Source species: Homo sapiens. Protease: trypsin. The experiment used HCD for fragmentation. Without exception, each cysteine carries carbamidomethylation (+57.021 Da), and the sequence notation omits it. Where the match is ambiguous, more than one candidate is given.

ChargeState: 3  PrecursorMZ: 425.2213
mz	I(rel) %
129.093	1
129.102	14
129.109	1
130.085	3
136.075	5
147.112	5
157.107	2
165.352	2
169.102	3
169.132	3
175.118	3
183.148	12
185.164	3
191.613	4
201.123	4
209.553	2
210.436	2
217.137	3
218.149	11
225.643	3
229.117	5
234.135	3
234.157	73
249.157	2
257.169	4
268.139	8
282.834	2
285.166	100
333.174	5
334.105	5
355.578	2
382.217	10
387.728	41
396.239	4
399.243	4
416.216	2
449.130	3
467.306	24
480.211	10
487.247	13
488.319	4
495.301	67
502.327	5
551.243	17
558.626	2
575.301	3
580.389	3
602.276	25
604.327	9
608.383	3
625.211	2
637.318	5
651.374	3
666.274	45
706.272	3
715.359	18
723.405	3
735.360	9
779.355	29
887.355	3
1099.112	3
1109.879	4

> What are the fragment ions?
129.102 y1-H2O
130.085 y1-NH3
147.112 y1
191.613 b3++
201.123 y2-NH3
218.149 y2
229.117 internal-LD
257.169 a2
268.139 b2-NH3
285.166 b2
333.174 y3
334.105 internal-DAM[Oxidation]
382.217 b3
449.130 internal-DAM[Oxidation]D
467.306 a4
480.211 y4
487.247 y5-CH4SO
495.301 b4
551.243 y5
580.389 a5
602.276 y6-CH4SO
608.383 b5
666.274 y6
715.359 y7-CH4SO
723.405 b6
779.355 y7

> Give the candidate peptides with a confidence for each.
RQPILDAM[Oxidation]DAK
Confidence in the match: 99%
Other possibilities: -

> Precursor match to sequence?
The m/z should be 425.2238 in theory, so the error is -5.9 ppm.

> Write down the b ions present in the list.
b2, b3, b4, b5 and b6.